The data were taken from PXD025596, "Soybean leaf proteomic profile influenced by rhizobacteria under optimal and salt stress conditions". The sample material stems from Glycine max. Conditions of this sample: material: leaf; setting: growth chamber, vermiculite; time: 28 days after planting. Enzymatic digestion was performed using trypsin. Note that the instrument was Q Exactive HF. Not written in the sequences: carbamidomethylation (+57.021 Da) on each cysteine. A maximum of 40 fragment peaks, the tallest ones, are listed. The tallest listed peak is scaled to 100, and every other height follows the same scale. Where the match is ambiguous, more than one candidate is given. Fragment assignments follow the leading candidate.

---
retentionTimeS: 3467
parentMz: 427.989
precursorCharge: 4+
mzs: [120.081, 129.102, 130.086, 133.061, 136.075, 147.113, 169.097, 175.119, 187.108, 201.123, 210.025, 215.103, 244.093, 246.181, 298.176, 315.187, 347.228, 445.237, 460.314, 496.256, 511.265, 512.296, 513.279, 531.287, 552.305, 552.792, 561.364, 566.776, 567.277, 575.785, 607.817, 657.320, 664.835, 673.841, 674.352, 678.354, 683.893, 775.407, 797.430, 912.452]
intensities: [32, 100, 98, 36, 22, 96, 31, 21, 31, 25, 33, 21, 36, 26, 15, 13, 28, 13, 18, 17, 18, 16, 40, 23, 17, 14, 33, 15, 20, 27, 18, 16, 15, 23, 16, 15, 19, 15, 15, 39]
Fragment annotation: y1 +K 147.113, y2 +V 246.181, y3 +T 347.228, y4 +L 460.314, y5 +T 561.364, y13^2 683.893, b2 +VD 215.103, y1-H2O 129.102, y1-NH3 130.086, a2 187.108, int DQLR 513.279
First choice: VDQLRPGTSGHTLTVK, probability 0.90
Elemental formula: C73H125N23O24
Bond coverage: 7 of 15
Measured neutral mass: 1707.927 Da
Order not fixed by the main ion series: V1-D2, L4-H11